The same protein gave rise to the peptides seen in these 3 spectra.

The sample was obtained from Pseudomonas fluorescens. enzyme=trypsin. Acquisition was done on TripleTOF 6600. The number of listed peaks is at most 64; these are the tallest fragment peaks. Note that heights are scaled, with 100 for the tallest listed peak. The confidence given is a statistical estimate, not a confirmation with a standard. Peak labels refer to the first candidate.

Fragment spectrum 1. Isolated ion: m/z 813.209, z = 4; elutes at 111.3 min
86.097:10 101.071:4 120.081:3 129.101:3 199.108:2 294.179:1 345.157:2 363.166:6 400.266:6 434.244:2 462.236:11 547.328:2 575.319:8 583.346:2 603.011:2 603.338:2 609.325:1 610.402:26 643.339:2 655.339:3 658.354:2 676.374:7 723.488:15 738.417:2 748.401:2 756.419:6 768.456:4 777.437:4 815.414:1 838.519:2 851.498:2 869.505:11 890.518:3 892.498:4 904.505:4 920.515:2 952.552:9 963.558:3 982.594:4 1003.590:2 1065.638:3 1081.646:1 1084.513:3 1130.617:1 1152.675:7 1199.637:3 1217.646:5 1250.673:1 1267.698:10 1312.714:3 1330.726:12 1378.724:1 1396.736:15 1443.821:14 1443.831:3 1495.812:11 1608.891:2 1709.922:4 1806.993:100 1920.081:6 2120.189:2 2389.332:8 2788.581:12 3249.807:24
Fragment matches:
  400.266 y3
  610.402 y5
  723.488 y6
  838.519 y7
  952.552 y8
  1065.638 y9
  1152.675 y10
  1267.698 y11
  1396.736 y12
  1495.812 y13
  748.401 y13++
  1608.891 y14
  1709.922 y15
  1806.993 y16
  603.011 y16+++
  1920.081 y17
  2120.189 y19
  2389.332 y22
  892.498 y25+++
  2788.581 y26
  363.166 b3
  462.236 b4
  575.319 b5
  676.374 b6
  1130.617 b11
  1217.646 b12
  609.325 b12++
  1330.726 b13
  1443.821 b14
  1250.673 y11-NH3
  1378.724 y12-H2O
  345.157 b3-H2O
  658.354 b6-H2O
  1199.637 b12-H2O
  1312.714 b13-H2O
  869.505 b17-NH3++
  3249.807 p
  199.108 int(PT)
  583.346 int(PTASLL)
  86.097 immonium L/I
  101.071 immonium Q
  120.081 immonium F
Top hit: FSQVITGKPTASLLPTIVEDSLNDLPIPKR (confidence 99%)

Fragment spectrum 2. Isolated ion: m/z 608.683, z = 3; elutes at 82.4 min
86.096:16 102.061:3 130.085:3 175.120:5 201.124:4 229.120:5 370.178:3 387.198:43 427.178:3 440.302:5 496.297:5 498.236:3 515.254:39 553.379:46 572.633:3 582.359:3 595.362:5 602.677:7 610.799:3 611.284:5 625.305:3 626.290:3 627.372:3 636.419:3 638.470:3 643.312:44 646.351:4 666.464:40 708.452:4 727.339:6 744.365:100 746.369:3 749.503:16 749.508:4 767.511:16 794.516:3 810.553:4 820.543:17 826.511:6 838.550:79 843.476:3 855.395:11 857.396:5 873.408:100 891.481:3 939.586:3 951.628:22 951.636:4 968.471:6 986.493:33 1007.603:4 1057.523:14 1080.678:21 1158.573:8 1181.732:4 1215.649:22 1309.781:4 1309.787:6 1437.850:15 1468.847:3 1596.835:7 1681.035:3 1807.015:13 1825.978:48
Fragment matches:
  175.120 y1
  387.198 y3
  515.254 y4
  643.312 y5
  744.365 y6
  873.408 y7
  986.493 y8
  1057.523 y9
  1158.573 y10
  440.302 b4
  553.379 b5
  666.464 b6
  767.511 b7
  838.550 b8
  951.636 b9
  1080.678 b10
  1181.732 b11
  1309.781 b12
  1437.850 b13
  370.178 y3-NH3
  498.236 y4-NH3
  625.305 y5-H2O
  626.290 y5-NH3
  727.339 y6-NH3
  855.395 y7-H2O
  968.471 y8-H2O
  749.503 b7-H2O
  820.543 b8-H2O
  582.359 b11-H2O++
  638.470 a6
  810.553 a8
  602.677 p-H2O+++
  86.096 immonium L/I
Top hit: RLAVLLTALETQQPDR (confidence 99%)

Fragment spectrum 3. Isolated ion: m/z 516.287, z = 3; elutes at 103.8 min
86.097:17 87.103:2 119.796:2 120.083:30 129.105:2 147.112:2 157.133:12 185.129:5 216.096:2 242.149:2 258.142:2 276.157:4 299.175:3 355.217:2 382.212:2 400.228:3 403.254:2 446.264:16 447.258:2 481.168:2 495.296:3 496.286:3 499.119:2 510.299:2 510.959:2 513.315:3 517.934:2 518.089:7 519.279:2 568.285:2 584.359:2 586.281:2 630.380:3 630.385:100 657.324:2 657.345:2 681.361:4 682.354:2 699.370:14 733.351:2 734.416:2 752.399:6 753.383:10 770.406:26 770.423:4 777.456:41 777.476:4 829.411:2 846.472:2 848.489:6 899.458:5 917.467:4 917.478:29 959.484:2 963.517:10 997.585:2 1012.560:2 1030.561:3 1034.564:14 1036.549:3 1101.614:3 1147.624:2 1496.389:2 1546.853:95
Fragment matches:
  147.112 y1
  276.157 y2
  446.264 y4
  630.380 y6
  777.456 y7
  848.489 y8
  963.517 y9
  1034.564 y10
  1147.624 y11
  185.129 b2
  299.175 b3
  699.370 b7
  770.406 b8
  917.478 b9
  1030.561 b10
  1101.614 b11
  258.142 y2-H2O
  382.212 b4-H2O
  495.296 b5-H2O
  496.286 b5-NH3
  681.361 b7-H2O
  682.354 b7-NH3
  752.399 b8-H2O
  753.383 b8-NH3
  899.458 b9-H2O
  1012.560 b10-H2O
  157.133 a2
  1546.853 p
  242.149 int(LAG)
  86.097 immonium L/I
  120.083 immonium F
Top hit: ALNTLADAFLAGIEK (confidence 99%)

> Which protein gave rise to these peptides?
Glycine--tRNA ligase beta subunit (glyS, C3KE40).

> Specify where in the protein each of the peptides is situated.
ALNTLADAFLAGIEK (19-33), RLAVLLTALETQQPDR (53-68), FSQVITGKPTASLLPTIVEDSLNDLPIPKR (114-143).

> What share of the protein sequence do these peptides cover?
61 of 684 residues; coverage 9%.